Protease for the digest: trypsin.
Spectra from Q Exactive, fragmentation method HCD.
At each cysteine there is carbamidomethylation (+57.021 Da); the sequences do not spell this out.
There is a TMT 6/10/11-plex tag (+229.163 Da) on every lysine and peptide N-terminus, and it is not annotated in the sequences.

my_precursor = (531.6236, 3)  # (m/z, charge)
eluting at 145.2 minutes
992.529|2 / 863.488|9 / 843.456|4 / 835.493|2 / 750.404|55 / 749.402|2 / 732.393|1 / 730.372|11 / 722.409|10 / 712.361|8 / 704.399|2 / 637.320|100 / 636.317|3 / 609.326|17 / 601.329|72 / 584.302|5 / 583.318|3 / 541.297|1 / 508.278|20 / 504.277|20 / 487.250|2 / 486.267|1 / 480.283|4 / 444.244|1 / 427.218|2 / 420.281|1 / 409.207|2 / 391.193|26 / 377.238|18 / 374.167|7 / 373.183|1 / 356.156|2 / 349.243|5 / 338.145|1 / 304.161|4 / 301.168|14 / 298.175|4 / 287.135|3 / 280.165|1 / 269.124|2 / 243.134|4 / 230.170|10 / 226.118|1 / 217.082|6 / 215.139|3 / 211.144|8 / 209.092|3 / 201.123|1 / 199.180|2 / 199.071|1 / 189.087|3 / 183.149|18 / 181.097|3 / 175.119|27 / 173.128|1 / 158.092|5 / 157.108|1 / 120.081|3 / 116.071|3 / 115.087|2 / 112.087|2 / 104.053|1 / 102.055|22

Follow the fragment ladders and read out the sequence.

The precursor appears at m/z 531.6236 with charge 3+; its neutral mass is 1591.849 Da.

Start at 19.018 (water plus a proton) and follow the y series from the C-terminus:
y1 175.119: +156.101 = R
y2 304.161: +129.042 = E
y3 391.193: +87.032 = S
y4 504.277: +113.084 = L/I
y5 601.329: +97.052 = P
y6 730.372: +129.043 = E
y7 843.456: +113.084 = L/I
MH+ exceeds the last y ion by 749.40, corresponding to a stretch of undetermined residues

b ladder, read from the N-terminal end, beginning with a proton (1.007):
b1 377.238: +376.231 = F with the terminal +229.16
b2 508.278: +131.040 = M
b3 637.320: +129.042 = E
b4 750.404: +113.084 = L/I
b5 863.488: +113.084 = L/I
b6 992.529: +129.041 = E

The match is FMELLEPLSER (calculated mass 1591.848 Da). Telling L from I takes more than these masses.

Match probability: 99%
Fragment assignments: b3 (637.320) | y5 (601.329) | b4 (750.404) | y1 (175.119) | y3 (391.193) | immonium E (102.055) | y4 (504.277) | b2 (508.278) | int PL-CO (183.149) | b1 (377.238) | a3 (609.326) | y5++ (301.168) | y6 (730.372) | a4 (722.409) | cleaved tag (230.170) | b5 (863.488) | int PL (211.144) | y6-H2O (712.361) | y3-NH3 (374.167) | int SE (217.082) | a1 (349.243) | y5-NH3 (584.302) | y1-NH3 (158.092) | y7 (843.456) | y2 (304.161) | int PLS (298.175) | a2 (480.283) | int EL (243.134) | int SE-CO (189.087) | int EL-CO (215.139) | y5-H2O (583.318) | immonium F (120.081) | y2-NH3 (287.135) | a5 (835.493) | b6 (992.529) | immonium R-NH3 (112.087) | int EPLS (427.218) | y4-NH3 (487.250) | int LS (201.123) | immonium M (104.053) | int LS-CO (173.128) | int PLS-H2O (280.165) | y3-H2O (373.183) | int SE-H2O (199.071) | y1-H2O (157.108) | y4-H2O (486.267) | b4-H2O (732.393)